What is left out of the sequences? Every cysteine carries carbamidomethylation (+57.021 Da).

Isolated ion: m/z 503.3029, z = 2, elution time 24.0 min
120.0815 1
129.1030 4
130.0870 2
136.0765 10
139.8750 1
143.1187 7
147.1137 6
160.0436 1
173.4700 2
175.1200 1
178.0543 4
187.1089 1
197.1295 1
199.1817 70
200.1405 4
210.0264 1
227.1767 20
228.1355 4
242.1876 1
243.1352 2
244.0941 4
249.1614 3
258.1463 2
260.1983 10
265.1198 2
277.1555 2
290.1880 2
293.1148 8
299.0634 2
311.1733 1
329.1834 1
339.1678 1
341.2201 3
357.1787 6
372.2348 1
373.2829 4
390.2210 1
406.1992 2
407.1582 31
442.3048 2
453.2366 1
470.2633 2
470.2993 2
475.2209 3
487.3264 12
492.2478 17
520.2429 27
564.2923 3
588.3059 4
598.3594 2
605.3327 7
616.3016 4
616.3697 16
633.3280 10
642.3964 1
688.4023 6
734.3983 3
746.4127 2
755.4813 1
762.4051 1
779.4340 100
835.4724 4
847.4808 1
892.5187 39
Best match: ILYENIIK - near certain
Modified residues: none
Calculated monoisotopic mass: 1004.5906 Da
Explained intensity: 84%
Bond coverage: 7 of 7
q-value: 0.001
Protein's organism: Kuenenia stuttgartiensis
Residues the ladder does not order: none
Interpreted peaks:
129.1030 → y1-H2O
130.0870 → y1-NH3
136.0765 → immonium Y
147.1137 → y1
199.1817 → a2
200.1405 → internal NI-CO
227.1767 → b2
228.1355 → internal NI
242.1876 → y2-H2O
244.0941 → internal EN
249.1614 → internal LY-CO
260.1983 → y2
265.1198 → internal YE-CO
277.1555 → internal LY
293.1148 → internal YE
339.1678 → internal ENI-H2O
341.2201 → internal NII
357.1787 → internal ENI
373.2829 → y3
390.2210 → y6(2+)
406.1992 → internal LYE
407.1582 → internal YEN
470.2633 → internal ENII
470.2993 → y4-NH3
487.3264 → y4
520.2429 → internal LYEN
598.3594 → y5-H2O
605.3327 → a5
616.3016 → b5-NH3
616.3697 → y5
633.3280 → b5
746.4127 → b6
762.4051 → y6-NH3
779.4340 → y6
892.5187 → y7

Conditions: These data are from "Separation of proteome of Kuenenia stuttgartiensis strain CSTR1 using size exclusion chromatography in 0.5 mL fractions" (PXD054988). The biological source of the sample is Candidatus Kuenenia stuttgartensis. Sample details: run type: fraction series; strain: CSTR1; material: cell extract; extract: size exclusion fraction F17 (0.5 mL); fraction: F17. Peptides were produced with trypsin as the protease. Instrument: Orbitrap Fusion (fragmentation by HCD).